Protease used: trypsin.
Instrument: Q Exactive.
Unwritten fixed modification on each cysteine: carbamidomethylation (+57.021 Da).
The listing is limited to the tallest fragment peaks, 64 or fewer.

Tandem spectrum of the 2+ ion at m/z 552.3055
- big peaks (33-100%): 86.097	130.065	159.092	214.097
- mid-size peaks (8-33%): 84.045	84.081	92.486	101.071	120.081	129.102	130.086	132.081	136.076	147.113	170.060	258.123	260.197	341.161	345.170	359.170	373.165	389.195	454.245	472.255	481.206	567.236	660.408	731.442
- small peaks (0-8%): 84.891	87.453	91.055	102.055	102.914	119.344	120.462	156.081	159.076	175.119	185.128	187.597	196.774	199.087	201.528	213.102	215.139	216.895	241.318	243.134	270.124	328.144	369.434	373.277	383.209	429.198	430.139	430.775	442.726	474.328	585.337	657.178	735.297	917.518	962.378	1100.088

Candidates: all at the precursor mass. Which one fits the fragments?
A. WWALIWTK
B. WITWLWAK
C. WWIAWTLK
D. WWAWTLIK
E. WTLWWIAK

Answer: D (WWAWTLIK).

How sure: near certain
Fragment annotation: K-NH3 immonium at 84.081 | L/I immonium at 86.097 | y1-H2O at 129.102 | y1-NH3 at 130.086 | y1 at 147.113 | W immonium at 159.092 | y2 at 260.197 | internal AWT-H2O at 341.161 | a2 at 345.170 | internal AWT at 359.170 | b2 at 373.165 | y3 at 373.277 | internal AWTL at 472.255 | y4 at 474.328 | y5 at 660.408 | y6 at 731.442 | y7 at 917.518